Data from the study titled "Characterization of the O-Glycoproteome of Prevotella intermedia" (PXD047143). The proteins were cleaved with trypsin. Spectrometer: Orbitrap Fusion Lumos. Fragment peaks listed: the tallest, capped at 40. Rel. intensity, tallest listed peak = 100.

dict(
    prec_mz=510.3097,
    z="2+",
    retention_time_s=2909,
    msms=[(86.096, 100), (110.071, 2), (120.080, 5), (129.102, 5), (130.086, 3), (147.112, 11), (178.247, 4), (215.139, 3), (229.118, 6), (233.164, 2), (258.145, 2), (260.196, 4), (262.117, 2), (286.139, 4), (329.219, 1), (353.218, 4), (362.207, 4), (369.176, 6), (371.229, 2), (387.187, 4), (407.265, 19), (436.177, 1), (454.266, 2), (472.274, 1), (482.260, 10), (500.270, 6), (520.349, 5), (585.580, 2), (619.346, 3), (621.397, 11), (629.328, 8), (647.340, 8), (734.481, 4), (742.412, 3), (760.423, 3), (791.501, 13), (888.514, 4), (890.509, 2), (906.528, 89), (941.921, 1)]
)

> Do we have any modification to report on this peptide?
The answer is no.

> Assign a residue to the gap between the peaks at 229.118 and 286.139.
The gap amounts to 57.021; the matching residue is glycine (G) at residue mass 57.021.

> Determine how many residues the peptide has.
Residue count: 9.

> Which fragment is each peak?
86.10 is imm L/I | 120.08 is imm F | 129.10 is y1-18 | 130.09 is y1-17 | 147.11 is y1 | 215.14 is LT internal | 229.12 is b2 | 258.15 is a3 | 260.20 is y2 | 286.14 is b3 | 362.21 is TIF internal | 387.19 is DGLT internal | 407.27 is y3 | 472.27 is a5 | 482.26 is b5-18 | 500.27 is b5 | 520.35 is y4 | 621.40 is y5 | 734.48 is y6 | 742.41 is b7-18 | 760.42 is b7 | 791.50 is y7 | 888.51 is y8-18 | 906.53 is y8

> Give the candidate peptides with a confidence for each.
IDGLTIFIK (99%)

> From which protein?
Peptidase (CTM62_11210, A0A2D3L9R7), residues 233 to 241 (not unique: other genes encoding it, 2).

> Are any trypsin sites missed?
It has none.

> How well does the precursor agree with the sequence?
The deviation from the calculated m/z of 510.3104 is -1.4 ppm.